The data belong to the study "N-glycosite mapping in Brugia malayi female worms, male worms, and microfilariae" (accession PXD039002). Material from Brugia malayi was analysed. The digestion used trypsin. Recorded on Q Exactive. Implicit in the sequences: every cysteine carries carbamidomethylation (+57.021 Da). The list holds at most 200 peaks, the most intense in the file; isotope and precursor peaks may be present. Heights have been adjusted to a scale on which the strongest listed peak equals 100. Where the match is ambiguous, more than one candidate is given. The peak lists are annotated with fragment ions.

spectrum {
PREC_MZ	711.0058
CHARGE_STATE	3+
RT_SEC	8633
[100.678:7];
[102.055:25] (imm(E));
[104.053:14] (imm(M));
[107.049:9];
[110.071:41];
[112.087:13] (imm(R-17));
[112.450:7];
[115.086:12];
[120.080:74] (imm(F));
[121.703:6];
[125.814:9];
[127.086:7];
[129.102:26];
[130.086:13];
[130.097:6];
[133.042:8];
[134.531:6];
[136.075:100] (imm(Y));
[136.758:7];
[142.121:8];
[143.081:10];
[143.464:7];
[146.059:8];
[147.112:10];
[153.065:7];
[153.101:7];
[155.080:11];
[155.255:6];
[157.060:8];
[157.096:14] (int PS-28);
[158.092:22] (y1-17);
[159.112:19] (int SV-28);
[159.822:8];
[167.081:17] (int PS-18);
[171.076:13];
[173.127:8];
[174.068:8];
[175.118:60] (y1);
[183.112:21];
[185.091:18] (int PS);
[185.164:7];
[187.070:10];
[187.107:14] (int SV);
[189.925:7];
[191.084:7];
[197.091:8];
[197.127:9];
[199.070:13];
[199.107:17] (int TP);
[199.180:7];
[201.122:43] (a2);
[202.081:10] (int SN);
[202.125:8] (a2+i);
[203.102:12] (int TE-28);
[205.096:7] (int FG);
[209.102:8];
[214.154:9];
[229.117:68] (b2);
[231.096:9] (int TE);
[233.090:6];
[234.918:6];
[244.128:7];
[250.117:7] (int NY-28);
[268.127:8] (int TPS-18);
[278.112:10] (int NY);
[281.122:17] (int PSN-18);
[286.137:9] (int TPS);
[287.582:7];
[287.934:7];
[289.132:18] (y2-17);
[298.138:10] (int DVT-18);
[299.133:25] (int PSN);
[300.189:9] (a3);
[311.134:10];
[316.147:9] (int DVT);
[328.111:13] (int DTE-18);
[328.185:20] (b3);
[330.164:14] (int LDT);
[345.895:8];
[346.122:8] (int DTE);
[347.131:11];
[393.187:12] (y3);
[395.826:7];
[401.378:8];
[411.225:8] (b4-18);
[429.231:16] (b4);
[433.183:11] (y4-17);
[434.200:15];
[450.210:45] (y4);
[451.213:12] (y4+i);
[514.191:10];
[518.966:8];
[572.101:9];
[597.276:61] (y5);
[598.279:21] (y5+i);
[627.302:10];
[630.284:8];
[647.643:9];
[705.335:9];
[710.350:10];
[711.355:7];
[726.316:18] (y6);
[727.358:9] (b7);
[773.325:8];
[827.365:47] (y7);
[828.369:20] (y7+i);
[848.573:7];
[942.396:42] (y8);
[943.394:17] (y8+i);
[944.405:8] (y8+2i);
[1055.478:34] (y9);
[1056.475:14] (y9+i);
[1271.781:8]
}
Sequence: IDVTPSNYSVLDTEFGSMR
How sure: near certain, 99%
Competing matches: -
Modified residues: none; Chemical formula: C92H143N23O33S; Precursor error: +0.8 ppm; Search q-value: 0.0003